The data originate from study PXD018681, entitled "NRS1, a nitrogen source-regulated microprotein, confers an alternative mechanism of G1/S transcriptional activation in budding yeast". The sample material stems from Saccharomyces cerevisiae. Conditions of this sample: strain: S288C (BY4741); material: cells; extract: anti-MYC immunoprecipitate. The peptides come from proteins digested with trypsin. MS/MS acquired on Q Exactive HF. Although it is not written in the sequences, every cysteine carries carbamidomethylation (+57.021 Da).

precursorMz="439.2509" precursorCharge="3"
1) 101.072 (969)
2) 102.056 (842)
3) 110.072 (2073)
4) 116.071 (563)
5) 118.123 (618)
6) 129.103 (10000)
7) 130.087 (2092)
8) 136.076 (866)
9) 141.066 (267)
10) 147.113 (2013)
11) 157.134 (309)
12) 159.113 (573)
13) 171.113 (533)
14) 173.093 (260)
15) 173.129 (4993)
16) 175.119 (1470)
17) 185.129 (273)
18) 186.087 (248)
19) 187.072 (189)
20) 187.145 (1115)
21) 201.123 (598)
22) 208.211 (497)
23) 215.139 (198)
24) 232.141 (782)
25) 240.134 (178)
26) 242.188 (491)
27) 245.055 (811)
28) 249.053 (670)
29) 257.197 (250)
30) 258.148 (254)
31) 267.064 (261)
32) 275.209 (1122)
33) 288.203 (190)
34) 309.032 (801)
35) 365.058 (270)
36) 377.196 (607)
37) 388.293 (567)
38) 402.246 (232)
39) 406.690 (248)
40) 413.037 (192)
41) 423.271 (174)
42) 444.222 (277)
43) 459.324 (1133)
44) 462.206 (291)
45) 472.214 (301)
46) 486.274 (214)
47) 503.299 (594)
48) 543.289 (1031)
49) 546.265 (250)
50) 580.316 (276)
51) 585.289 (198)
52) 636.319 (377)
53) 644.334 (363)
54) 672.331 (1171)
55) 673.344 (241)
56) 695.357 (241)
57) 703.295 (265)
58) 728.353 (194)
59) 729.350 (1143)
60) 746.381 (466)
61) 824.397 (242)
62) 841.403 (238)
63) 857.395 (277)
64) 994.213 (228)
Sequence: SIREGEGQALKK [0.99]
PTMs: none; Share of listed intensity explained: 58%; Backbone bonds with an ion: 9 of 11; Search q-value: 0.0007; Observed mass: 1314.731 Da; Order not fixed by the main ion series: S1-I2, R3-E4
Annotation:
m/z 147.113: y(1)
m/z 275.209: y(2)
m/z 388.293: y(3)
m/z 459.324: y(4)
m/z 201.123: b(2)
m/z 486.274: b(4)
m/z 543.289: b(5)
m/z 672.331: b(6)
m/z 729.350: b(7)
m/z 129.103: y(1)-H2O
m/z 130.087: y(1)-NH3
m/z 257.197: y(2)-H2O
m/z 173.129: a(2)
m/z 644.334: a(6)
m/z 472.214: internal-REGE
m/z 101.072: imm(Q)
m/z 102.056: imm(E)